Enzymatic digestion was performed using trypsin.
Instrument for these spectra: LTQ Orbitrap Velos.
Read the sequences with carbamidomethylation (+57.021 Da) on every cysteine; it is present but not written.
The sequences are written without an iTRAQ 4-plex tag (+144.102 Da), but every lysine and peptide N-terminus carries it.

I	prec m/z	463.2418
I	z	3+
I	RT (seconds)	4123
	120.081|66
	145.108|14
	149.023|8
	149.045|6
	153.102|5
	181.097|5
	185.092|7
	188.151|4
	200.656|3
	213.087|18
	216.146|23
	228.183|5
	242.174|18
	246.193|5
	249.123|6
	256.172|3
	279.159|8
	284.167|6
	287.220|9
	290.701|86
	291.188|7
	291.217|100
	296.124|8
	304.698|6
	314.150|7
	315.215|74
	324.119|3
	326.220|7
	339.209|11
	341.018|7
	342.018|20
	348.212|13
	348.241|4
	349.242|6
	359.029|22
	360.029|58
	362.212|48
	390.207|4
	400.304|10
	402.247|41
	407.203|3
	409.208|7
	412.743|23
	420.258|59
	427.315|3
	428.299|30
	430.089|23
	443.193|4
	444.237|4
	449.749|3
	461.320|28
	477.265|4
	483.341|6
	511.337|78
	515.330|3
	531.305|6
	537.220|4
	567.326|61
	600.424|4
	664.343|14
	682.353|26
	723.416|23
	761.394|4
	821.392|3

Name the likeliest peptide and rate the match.
1. AVIT[Phospho]PDFEK | 0.99

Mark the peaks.
291.217: y1 +K; 420.258: y2 +E; 567.326: y3 +F; 284.167: y3++; 682.353: y4 +D; 390.207: y5++ +P; 216.146: b1 +A; 315.215: b2 +V; 428.299: b3 +I; 821.392: b6 +T[Phospho]PD; 402.247: y2-H2O; 664.343: y4-H2O; 761.394: y5-H2O; 511.337: b4-H3PO4; 723.416: b6-H3PO4; 188.151: a1; 287.220: a2; 400.304: a3; 185.092: int PD-CO; 213.087: int PD; 120.081: immonium F; 145.108: intact tag

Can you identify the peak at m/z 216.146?
You are looking at b1 at m/z 216.146, which corresponds to the first residue (A), charge 1+.

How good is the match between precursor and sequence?
The theoretical value, m/z 463.2419, yields a relative error of -0.3 ppm.

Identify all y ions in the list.
y1, y2, y3, y4 and y5.